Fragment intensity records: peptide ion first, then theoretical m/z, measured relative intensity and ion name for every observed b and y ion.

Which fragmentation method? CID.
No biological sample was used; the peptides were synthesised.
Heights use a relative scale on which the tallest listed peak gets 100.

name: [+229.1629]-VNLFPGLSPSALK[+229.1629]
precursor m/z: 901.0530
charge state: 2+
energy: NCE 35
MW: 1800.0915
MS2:
mz:329.239 | intensity:5 | ann:b1
mz:376.276 | intensity:7 | ann:y1
mz:443.282 | intensity:15 | ann:b2
mz:489.360 | intensity:5 | ann:y2
mz:549.840 | intensity:2 | ann:y9^2
mz:556.366 | intensity:33 | ann:b3
mz:560.397 | intensity:3 | ann:y3
mz:623.374 | intensity:1 | ann:y10^2
mz:647.429 | intensity:2 | ann:y4
mz:703.434 | intensity:75 | ann:b4
mz:744.482 | intensity:24 | ann:y5
mz:800.487 | intensity:2 | ann:b5
mz:831.514 | intensity:18 | ann:y6
mz:857.508 | intensity:3 | ann:b6
mz:944.598 | intensity:3 | ann:y7
mz:970.592 | intensity:11 | ann:b7
mz:1001.619 | intensity:6 | ann:y8
mz:1057.624 | intensity:13 | ann:b8
mz:1098.672 | intensity:100 | ann:y9
mz:1241.709 | intensity:1 | ann:b10
mz:1245.740 | intensity:18 | ann:y10
mz:1312.746 | intensity:2 | ann:b11
mz:1358.824 | intensity:3 | ann:y11
mz:1425.830 | intensity:5 | ann:b12
mz:1472.867 | intensity:8 | ann:y12

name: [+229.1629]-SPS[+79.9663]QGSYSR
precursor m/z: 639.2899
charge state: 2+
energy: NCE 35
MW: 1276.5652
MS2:
mz:262.151 | intensity:2 | ann:y2
mz:317.202 | intensity:12 | ann:b1
mz:414.255 | intensity:4 | ann:b2
mz:425.214 | intensity:3 | ann:y3
mz:512.246 | intensity:3 | ann:y4
mz:569.268 | intensity:6 | ann:y5
mz:581.253 | intensity:100 | ann:b3
mz:697.326 | intensity:16 | ann:y6
mz:766.333 | intensity:3 | ann:b5
mz:864.325 | intensity:9 | ann:y7
mz:961.378 | intensity:6 | ann:y8

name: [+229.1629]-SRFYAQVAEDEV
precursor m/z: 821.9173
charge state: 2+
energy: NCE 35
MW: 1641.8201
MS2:
mz:491.769 | intensity:8 | ann:b6^2
mz:541.303 | intensity:8 | ann:b7^2
mz:562.235 | intensity:2 | ann:y5
mz:576.822 | intensity:10 | ann:b8^2
mz:620.372 | intensity:10 | ann:b3
mz:641.343 | intensity:18 | ann:b9^2
mz:661.304 | intensity:4 | ann:y6
mz:663.820 | intensity:6 | ann:y11^2
mz:698.857 | intensity:100 | ann:b10^2
mz:763.378 | intensity:55 | ann:b11^2
mz:783.435 | intensity:10 | ann:b4
mz:789.362 | intensity:84 | ann:y7
mz:854.472 | intensity:6 | ann:b5
mz:982.531 | intensity:6 | ann:b6
mz:1081.599 | intensity:6 | ann:b7
mz:1152.636 | intensity:4 | ann:b8
mz:1281.679 | intensity:2 | ann:b9
mz:1396.706 | intensity:2 | ann:b10

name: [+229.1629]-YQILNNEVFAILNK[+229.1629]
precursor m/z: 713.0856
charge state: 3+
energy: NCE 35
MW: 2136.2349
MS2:
mz:358.747 | intensity:2 | ann:y4^2
mz:376.276 | intensity:30 | ann:y1
mz:467.800 | intensity:5 | ann:y6^2
mz:490.319 | intensity:100 | ann:y2
mz:521.292 | intensity:2 | ann:b2
mz:581.855 | intensity:2 | ann:y8^2
mz:603.403 | intensity:67 | ann:y3
mz:634.376 | intensity:4 | ann:b3
mz:695.898 | intensity:19 | ann:y10^2
mz:747.460 | intensity:5 | ann:b4
mz:787.524 | intensity:7 | ann:y5
mz:861.503 | intensity:5 | ann:b5
mz:873.012 | intensity:4 | ann:y13^2
mz:934.592 | intensity:7 | ann:y6
mz:975.546 | intensity:2 | ann:b6
mz:1104.589 | intensity:7 | ann:b7
mz:1203.657 | intensity:11 | ann:b8
mz:1421.763 | intensity:4 | ann:b10

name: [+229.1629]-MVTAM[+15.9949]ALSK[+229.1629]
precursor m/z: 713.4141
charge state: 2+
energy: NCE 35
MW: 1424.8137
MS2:
mz:361.211 | intensity:96 | ann:b1
mz:376.276 | intensity:100 | ann:y1
mz:433.254 | intensity:34 | ann:y6^2
mz:460.279 | intensity:89 | ann:b2
mz:463.308 | intensity:97 | ann:y2
mz:483.778 | intensity:1 | ann:y7^2
mz:533.312 | intensity:8 | ann:y8^2
mz:561.327 | intensity:57 | ann:b3
mz:576.392 | intensity:60 | ann:y3
mz:632.364 | intensity:79 | ann:b4
mz:647.429 | intensity:77 | ann:y4
mz:779.399 | intensity:32 | ann:b5
mz:794.464 | intensity:35 | ann:y5
mz:850.436 | intensity:34 | ann:b6
mz:865.501 | intensity:31 | ann:y6
mz:963.520 | intensity:46 | ann:b7
mz:966.549 | intensity:77 | ann:y7
mz:1050.552 | intensity:28 | ann:b8
mz:1065.618 | intensity:42 | ann:y8

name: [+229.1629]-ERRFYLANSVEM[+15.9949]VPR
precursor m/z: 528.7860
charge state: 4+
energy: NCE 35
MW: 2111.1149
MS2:
mz:175.119 | intensity:4 | ann:y1
mz:259.641 | intensity:2 | ann:y4^2
mz:272.172 | intensity:19 | ann:y2
mz:273.499 | intensity:3 | ann:b4^3
mz:324.163 | intensity:6 | ann:y5^2
mz:359.213 | intensity:3 | ann:b1
mz:371.240 | intensity:11 | ann:y3
mz:373.697 | intensity:4 | ann:y6^2
mz:389.228 | intensity:2 | ann:b7^3
mz:417.213 | intensity:2 | ann:y7^2
mz:427.242 | intensity:11 | ann:b8^3
mz:456.252 | intensity:87 | ann:b9^3
mz:474.234 | intensity:38 | ann:y8^2
mz:489.275 | intensity:100 | ann:b10^3
mz:491.277 | intensity:2 | ann:b5^2
mz:509.753 | intensity:1 | ann:y9^2
mz:515.314 | intensity:5 | ann:b2
mz:518.276 | intensity:25 | ann:y4
mz:532.289 | intensity:3 | ann:b11^3
mz:547.819 | intensity:2 | ann:b6^2
mz:581.301 | intensity:34 | ann:b12^3
mz:583.338 | intensity:19 | ann:b7^2
mz:585.310 | intensity:2 | ann:y14^3
mz:614.324 | intensity:12 | ann:b13^3
mz:640.359 | intensity:21 | ann:b8^2
mz:646.675 | intensity:3 | ann:b14^3
mz:647.318 | intensity:92 | ann:y5
mz:647.827 | intensity:34 | ann:y11^2
mz:683.875 | intensity:91 | ann:b9^2
mz:733.409 | intensity:43 | ann:b10^2
mz:746.387 | intensity:5 | ann:y6
mz:797.931 | intensity:10 | ann:b11^2
mz:799.411 | intensity:3 | ann:y13^2
mz:833.419 | intensity:2 | ann:y7
mz:871.448 | intensity:7 | ann:b12^2

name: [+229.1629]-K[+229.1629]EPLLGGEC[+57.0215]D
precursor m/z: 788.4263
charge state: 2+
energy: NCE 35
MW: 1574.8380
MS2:
mz:294.075 | intensity:13 | ann:y2
mz:480.139 | intensity:1 | ann:y4
mz:520.349 | intensity:55 | ann:b5^2
mz:537.161 | intensity:6 | ann:y5
mz:548.860 | intensity:29 | ann:b6^2
mz:577.371 | intensity:23 | ann:b7^2
mz:587.428 | intensity:24 | ann:b1
mz:641.892 | intensity:100 | ann:b8^2
mz:650.245 | intensity:16 | ann:y6
mz:716.471 | intensity:57 | ann:b2
mz:721.908 | intensity:55 | ann:b9^2
mz:813.523 | intensity:3 | ann:b3
mz:860.382 | intensity:34 | ann:y8
mz:926.608 | intensity:31 | ann:b4
mz:989.424 | intensity:3 | ann:y9
mz:1039.692 | intensity:34 | ann:b5
mz:1096.713 | intensity:8 | ann:b6
mz:1153.734 | intensity:7 | ann:b7
mz:1282.777 | intensity:13 | ann:b8

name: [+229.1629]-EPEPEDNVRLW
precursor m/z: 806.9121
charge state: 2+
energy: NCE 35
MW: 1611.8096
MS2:
mz:318.181 | intensity:3 | ann:y2
mz:344.200 | intensity:2 | ann:y5^2
mz:359.213 | intensity:100 | ann:b1
mz:456.266 | intensity:9 | ann:b2
mz:466.235 | intensity:2 | ann:y7^2
mz:474.282 | intensity:6 | ann:y3
mz:514.762 | intensity:2 | ann:y8^2
mz:573.351 | intensity:6 | ann:y4
mz:579.283 | intensity:5 | ann:y9^2
mz:585.308 | intensity:65 | ann:b3
mz:648.325 | intensity:70 | ann:b9^2
mz:682.361 | intensity:9 | ann:b4
mz:687.394 | intensity:97 | ann:y5
mz:704.867 | intensity:11 | ann:b10^2
mz:802.421 | intensity:5 | ann:y6
mz:811.404 | intensity:3 | ann:b5
mz:926.430 | intensity:66 | ann:b6
mz:931.463 | intensity:2 | ann:y7
mz:1028.516 | intensity:39 | ann:y8
mz:1040.473 | intensity:6 | ann:b7
mz:1139.542 | intensity:6 | ann:b8
mz:1157.559 | intensity:2 | ann:y9
mz:1254.611 | intensity:41 | ann:y10

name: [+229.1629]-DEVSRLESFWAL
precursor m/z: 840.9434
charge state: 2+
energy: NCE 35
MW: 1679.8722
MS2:
mz:345.197 | intensity:8 | ann:b1
mz:389.218 | intensity:1 | ann:y3
mz:465.266 | intensity:2 | ann:b6^2
mz:474.240 | intensity:9 | ann:b2
mz:529.788 | intensity:15 | ann:b7^2
mz:573.308 | intensity:11 | ann:b3
mz:623.319 | intensity:1 | ann:y5
mz:646.838 | intensity:28 | ann:b9^2
mz:660.340 | intensity:2 | ann:b4
mz:739.878 | intensity:86 | ann:b10^2
mz:775.396 | intensity:100 | ann:b11^2
mz:816.441 | intensity:4 | ann:b5
mz:929.525 | intensity:1 | ann:b6
mz:1021.547 | intensity:1 | ann:y8
mz:1058.568 | intensity:6 | ann:b7
mz:1108.579 | intensity:5 | ann:y9
mz:1145.600 | intensity:2 | ann:b8
mz:1207.647 | intensity:9 | ann:y10
mz:1292.668 | intensity:10 | ann:b9
mz:1336.690 | intensity:9 | ann:y11
mz:1478.748 | intensity:2 | ann:b10

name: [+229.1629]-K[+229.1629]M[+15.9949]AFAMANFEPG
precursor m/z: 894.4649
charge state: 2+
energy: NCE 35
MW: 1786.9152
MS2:
mz:577.827 | intensity:3 | ann:b6^2
mz:613.346 | intensity:3 | ann:b7^2
mz:634.283 | intensity:1 | ann:y6
mz:670.367 | intensity:10 | ann:b8^2
mz:734.464 | intensity:1 | ann:b2
mz:743.901 | intensity:17 | ann:b9^2
mz:805.501 | intensity:2 | ann:b3
mz:808.422 | intensity:100 | ann:b10^2
mz:856.949 | intensity:5 | ann:b11^2
mz:952.569 | intensity:1 | ann:b4
mz:1023.606 | intensity:1 | ann:b5
mz:1154.647 | intensity:1 | ann:b6
mz:1225.684 | intensity:2 | ann:b7
mz:1615.838 | intensity:2 | ann:b10

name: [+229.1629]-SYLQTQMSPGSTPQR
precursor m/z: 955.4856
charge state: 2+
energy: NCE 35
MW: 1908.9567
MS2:
mz:317.202 | intensity:13 | ann:b1
mz:400.230 | intensity:16 | ann:y3
mz:480.266 | intensity:38 | ann:b2
mz:501.278 | intensity:9 | ann:y4
mz:544.761 | intensity:1 | ann:y10^2
mz:588.310 | intensity:4 | ann:y5
mz:593.350 | intensity:44 | ann:b3
mz:645.331 | intensity:9 | ann:y6
mz:715.856 | intensity:1 | ann:y13^2
mz:721.408 | intensity:61 | ann:b4
mz:742.384 | intensity:100 | ann:y7
mz:797.388 | intensity:2 | ann:y14^2
mz:822.456 | intensity:30 | ann:b5
mz:829.416 | intensity:58 | ann:y8
mz:950.514 | intensity:1 | ann:b6
mz:960.457 | intensity:16 | ann:y9
mz:1081.555 | intensity:55 | ann:b7
mz:1088.515 | intensity:33 | ann:y10
mz:1168.587 | intensity:87 | ann:b8
mz:1189.563 | intensity:69 | ann:y11
mz:1265.640 | intensity:2 | ann:b9
mz:1317.622 | intensity:47 | ann:y12
mz:1322.661 | intensity:6 | ann:b10
mz:1409.693 | intensity:12 | ann:b11
mz:1430.706 | intensity:37 | ann:y13
mz:1510.741 | intensity:22 | ann:b12
mz:1593.769 | intensity:21 | ann:y14
mz:1735.852 | intensity:10 | ann:b14

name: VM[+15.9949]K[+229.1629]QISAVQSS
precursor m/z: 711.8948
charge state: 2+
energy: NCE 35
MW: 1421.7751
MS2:
mz:321.140 | intensity:12 | ann:y3
mz:420.209 | intensity:5 | ann:y4
mz:423.259 | intensity:2 | ann:b5^2
mz:491.246 | intensity:3 | ann:y5
mz:502.294 | intensity:11 | ann:b7^2
mz:551.828 | intensity:40 | ann:b8^2
mz:578.278 | intensity:11 | ann:y6
mz:588.843 | intensity:2 | ann:y9^2
mz:604.369 | intensity:6 | ann:b3
mz:615.858 | intensity:100 | ann:b9^2
mz:659.374 | intensity:53 | ann:b10^2
mz:662.361 | intensity:4 | ann:y10^2
mz:691.362 | intensity:6 | ann:y7
mz:732.428 | intensity:8 | ann:b4
mz:819.421 | intensity:3 | ann:y8
mz:845.512 | intensity:30 | ann:b5
mz:932.544 | intensity:15 | ann:b6
mz:1003.581 | intensity:24 | ann:b7
mz:1102.649 | intensity:62 | ann:b8
mz:1176.679 | intensity:4 | ann:y9
mz:1230.708 | intensity:1 | ann:b9

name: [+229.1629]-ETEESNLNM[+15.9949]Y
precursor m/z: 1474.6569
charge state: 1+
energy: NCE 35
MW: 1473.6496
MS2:
mz:460.260 | intensity:4 | ann:b2
mz:589.303 | intensity:21 | ann:b3
mz:718.346 | intensity:42 | ann:b4
mz:805.378 | intensity:26 | ann:b5
mz:919.421 | intensity:69 | ann:b6
mz:1015.404 | intensity:1 | ann:y8
mz:1032.505 | intensity:100 | ann:b7
mz:1116.451 | intensity:3 | ann:y9
mz:1146.548 | intensity:100 | ann:b8
mz:1293.583 | intensity:41 | ann:b9

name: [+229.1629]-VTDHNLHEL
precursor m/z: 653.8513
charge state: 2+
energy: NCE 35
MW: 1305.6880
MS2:
mz:329.239 | intensity:3 | ann:b1
mz:341.690 | intensity:3 | ann:b4^2
mz:398.203 | intensity:23 | ann:y3
mz:398.711 | intensity:25 | ann:b5^2
mz:430.286 | intensity:2 | ann:b2
mz:455.253 | intensity:18 | ann:b6^2
mz:511.287 | intensity:6 | ann:y4
mz:523.783 | intensity:81 | ann:b7^2
mz:545.313 | intensity:50 | ann:b3
mz:588.304 | intensity:100 | ann:b8^2
mz:625.330 | intensity:5 | ann:y5
mz:682.372 | intensity:10 | ann:b4
mz:762.389 | intensity:25 | ann:y6
mz:796.415 | intensity:20 | ann:b5
mz:909.499 | intensity:63 | ann:b6
mz:978.464 | intensity:3 | ann:y8
mz:1046.558 | intensity:2 | ann:b7